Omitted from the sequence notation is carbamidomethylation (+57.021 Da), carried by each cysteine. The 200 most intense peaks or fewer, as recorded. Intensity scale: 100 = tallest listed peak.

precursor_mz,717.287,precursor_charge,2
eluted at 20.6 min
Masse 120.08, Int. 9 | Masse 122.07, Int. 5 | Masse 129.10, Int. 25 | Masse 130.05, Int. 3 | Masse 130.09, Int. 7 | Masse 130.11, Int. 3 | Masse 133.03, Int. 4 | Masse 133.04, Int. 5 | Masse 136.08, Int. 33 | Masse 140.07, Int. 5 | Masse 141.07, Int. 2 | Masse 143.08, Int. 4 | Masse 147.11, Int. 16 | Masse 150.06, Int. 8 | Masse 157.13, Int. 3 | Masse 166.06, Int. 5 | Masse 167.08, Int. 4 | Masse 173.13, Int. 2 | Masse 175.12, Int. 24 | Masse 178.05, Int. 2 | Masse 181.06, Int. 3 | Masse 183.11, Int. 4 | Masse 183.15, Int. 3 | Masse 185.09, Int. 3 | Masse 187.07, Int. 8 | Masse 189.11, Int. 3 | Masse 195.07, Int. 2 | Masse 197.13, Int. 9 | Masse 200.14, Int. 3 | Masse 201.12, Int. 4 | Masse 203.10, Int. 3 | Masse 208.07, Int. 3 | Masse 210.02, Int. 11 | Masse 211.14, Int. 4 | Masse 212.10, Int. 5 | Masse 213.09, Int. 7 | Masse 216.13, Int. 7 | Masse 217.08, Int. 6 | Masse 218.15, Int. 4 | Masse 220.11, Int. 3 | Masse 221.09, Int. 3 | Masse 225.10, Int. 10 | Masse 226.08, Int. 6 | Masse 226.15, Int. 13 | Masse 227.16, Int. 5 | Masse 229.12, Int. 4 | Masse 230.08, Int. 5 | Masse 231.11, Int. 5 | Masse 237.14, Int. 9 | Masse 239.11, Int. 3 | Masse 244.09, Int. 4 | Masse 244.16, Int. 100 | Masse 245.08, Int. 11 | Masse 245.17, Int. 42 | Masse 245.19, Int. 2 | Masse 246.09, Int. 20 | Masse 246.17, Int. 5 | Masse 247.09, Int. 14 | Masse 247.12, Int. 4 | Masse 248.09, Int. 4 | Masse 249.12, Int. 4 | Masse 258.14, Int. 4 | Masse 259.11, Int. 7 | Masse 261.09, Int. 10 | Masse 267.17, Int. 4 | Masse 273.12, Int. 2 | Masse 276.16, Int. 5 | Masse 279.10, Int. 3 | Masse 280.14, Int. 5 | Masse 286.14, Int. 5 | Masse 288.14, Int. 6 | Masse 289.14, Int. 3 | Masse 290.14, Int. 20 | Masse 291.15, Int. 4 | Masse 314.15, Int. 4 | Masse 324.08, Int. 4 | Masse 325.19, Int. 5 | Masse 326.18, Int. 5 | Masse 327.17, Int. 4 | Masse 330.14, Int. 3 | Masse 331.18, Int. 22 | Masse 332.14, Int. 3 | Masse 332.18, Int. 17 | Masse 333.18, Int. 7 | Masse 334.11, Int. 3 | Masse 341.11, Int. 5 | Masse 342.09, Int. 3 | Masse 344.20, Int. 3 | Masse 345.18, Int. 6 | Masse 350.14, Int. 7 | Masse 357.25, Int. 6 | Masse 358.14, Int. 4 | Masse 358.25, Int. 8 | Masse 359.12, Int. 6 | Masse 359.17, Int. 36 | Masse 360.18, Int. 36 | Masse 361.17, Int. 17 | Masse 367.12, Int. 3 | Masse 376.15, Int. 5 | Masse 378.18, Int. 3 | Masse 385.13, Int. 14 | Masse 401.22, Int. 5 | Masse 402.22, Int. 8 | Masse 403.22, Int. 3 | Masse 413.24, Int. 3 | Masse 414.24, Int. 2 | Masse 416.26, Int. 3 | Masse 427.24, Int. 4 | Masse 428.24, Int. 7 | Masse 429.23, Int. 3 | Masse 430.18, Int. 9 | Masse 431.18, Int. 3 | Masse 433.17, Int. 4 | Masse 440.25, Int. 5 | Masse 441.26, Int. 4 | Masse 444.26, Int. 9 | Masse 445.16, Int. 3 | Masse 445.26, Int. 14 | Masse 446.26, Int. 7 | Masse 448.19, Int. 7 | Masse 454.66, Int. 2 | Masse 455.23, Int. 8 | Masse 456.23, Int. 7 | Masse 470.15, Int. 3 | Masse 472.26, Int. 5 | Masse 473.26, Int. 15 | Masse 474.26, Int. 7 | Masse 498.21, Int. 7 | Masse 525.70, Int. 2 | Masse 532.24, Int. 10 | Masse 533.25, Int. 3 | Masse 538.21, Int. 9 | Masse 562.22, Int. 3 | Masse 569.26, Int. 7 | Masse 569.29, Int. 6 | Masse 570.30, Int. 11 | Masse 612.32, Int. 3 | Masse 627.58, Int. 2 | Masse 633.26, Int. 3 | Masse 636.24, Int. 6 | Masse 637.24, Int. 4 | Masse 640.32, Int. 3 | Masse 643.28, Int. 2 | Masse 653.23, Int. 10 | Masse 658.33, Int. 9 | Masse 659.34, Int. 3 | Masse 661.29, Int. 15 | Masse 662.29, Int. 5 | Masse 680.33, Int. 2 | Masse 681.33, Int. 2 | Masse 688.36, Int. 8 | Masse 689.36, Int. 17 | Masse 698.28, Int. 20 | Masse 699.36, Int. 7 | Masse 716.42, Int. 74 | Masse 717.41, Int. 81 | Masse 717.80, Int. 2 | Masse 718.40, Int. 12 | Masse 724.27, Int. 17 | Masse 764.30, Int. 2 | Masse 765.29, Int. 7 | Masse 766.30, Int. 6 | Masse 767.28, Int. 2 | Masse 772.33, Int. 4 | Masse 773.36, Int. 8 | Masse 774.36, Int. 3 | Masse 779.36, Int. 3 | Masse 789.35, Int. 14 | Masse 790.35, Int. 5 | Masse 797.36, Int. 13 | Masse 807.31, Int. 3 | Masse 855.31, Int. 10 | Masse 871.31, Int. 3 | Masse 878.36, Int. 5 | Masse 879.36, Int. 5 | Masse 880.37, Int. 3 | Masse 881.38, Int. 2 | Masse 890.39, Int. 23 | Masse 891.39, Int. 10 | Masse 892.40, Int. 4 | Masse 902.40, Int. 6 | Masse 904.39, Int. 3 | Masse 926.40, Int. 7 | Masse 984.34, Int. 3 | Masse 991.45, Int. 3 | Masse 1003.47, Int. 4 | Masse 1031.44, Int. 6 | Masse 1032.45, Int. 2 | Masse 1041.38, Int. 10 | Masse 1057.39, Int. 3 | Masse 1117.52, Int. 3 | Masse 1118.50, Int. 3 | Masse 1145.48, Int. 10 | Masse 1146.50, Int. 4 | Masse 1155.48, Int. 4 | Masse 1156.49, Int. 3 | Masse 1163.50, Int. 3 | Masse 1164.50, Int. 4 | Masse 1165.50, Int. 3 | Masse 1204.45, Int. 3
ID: SHCIAEVENDEM
ID confidence: 0.90
Not ruled out: nothing close
Modifications: only the fixed ones; Backbone bonds with an ion: 9 of 11; Neutral mass: 1432.559 Da; Termini: one end was not made by the enzyme; Residues the ladder does not order: S1-H2, N9-D10
Interpreted peaks:
133.04	imm. C(cam)
150.06	y1
225.10	b2
261.09	y2-H2O
279.10	y2
367.12	b3-H2O
385.13	b3
498.21	b4
569.26	b5
698.28	b6
797.36	b7
926.40	b8
1031.44	y9-H2O
1032.45	y9-H2O isotope
1155.48	b10
1156.49	b10 isotope

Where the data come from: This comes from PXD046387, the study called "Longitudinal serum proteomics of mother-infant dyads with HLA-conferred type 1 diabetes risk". The sample was sourced from Homo sapiens. Experimental condition: material: cord blood serum; clinical group: HLA-conferred type 1 diabetes risk; time: birth. Enzymatic digestion was performed using trypsin. MS2 spectra: HCD, acquired on Q Exactive HF.